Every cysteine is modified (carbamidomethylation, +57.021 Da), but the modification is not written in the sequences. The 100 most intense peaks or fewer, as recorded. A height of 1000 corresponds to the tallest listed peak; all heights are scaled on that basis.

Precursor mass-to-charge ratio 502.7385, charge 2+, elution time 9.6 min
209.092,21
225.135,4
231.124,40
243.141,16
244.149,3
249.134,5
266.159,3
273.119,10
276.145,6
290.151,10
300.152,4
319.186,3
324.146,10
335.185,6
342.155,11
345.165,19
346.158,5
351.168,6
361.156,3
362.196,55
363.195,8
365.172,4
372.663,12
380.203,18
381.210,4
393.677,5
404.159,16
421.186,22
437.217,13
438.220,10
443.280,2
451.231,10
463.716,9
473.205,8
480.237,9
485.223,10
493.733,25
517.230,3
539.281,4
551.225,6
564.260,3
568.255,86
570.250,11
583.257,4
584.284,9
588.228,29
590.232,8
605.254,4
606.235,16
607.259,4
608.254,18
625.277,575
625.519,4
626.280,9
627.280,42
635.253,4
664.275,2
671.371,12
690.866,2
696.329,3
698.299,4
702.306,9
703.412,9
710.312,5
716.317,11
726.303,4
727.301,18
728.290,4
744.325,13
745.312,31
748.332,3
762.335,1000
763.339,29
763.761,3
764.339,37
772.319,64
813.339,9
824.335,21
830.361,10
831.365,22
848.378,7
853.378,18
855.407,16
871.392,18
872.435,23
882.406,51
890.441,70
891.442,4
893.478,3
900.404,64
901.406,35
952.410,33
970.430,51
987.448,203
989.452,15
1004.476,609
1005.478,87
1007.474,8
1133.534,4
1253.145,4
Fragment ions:
- 421.19: y3
- 568.26: y4
- 625.28: y5
- 762.34: y6
- 380.20: b3
- 830.36: b7
- 273.12: y2-NH3
- 404.16: y3-NH3
- 551.23: y4-NH3
- 607.26: y5-H2O
- 608.25: y5-NH3
- 744.33: y6-H2O
- 745.31: y6-NH3
- 372.66: y6-H2O^2+
- 225.14: b2-H2O
- 362.20: b3-H2O
- 813.34: b7-NH3
- 493.73: prec-H2O^2+
- 1004.48: prec
- 266.16: int KH
- 342.16: int HGF
- 381.21: b3 isotope
- 626.28: y5 isotope
- 763.34: y6 isotope
- 1005.48: prec isotope
Possible peptides:
1. NKHGFMDR | high
Modifications: none | Chemical formula: C42H65N15O12S | Calculated monoisotopic mass: 1003.4658 Da | Cleavages seen: 5 of 7 | Protein: Large ribosomal subunit protein bL34 (rpmH, A0A1B2U1E7) | Organism: Flavobacterium johnsoniae | Measured neutral mass: 1003.462 Da | Residues whose order the peaks leave open: N1-K2, M6-D7

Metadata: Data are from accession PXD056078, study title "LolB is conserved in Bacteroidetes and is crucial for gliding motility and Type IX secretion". Taxonomy: Flavobacterium johnsoniae. Cleaved with trypsin. Instrument used: timsTOF Pro.